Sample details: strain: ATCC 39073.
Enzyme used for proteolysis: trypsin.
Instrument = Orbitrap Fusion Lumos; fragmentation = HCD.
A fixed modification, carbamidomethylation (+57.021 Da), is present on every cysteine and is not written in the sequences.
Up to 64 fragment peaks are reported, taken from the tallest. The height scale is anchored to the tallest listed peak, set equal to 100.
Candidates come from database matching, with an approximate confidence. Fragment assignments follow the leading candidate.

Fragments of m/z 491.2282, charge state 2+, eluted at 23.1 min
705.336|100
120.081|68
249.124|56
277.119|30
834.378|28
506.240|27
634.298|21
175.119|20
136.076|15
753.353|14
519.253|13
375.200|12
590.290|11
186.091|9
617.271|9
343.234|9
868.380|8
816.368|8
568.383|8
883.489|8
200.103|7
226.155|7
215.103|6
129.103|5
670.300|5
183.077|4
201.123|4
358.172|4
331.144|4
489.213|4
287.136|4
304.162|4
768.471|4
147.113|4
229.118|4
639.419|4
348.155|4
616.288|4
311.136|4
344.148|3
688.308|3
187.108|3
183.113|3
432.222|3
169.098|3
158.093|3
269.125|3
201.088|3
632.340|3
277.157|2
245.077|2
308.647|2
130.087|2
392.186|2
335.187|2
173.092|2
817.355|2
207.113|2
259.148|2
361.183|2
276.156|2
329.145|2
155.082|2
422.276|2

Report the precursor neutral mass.
Taking the proton mass 1.00728 off the m/z and then multiplying by 2 gives 980.442 Da.

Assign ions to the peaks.
175.119 y1, 304.162 y2, 375.200 y3, 506.240 y4, 634.298 y5, 705.336 y6, 834.378 y7, 277.119 b2, 348.155 b3, 158.093 y1-NH3, 287.136 y2-NH3, 358.172 y3-NH3, 489.213 y4-NH3, 616.288 y5-H2O, 617.271 y5-NH3, 308.647 y5-H2O++, 688.308 y6-NH3, 816.368 y7-H2O, 817.355 y7-NH3, 249.124 a2, 173.092 int EA-CO, 183.077 int EA-H2O, 200.103 int AQ, 201.088 int EA, 311.136 int EAQ-H2O, 329.145 int EAQ, 331.144 int AQM, 120.081 F immonium

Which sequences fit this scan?
FEAQMAER
How sure: 0.99
Could also be: n/a
Further peaks fit a co-eluting peptide: LDYASAGER/2 at m/z 491.24, with 229.118 b2, 361.183 y3, 432.222 y4, 519.253 y5, 590.290 y6, 753.353 y7, 868.380 y8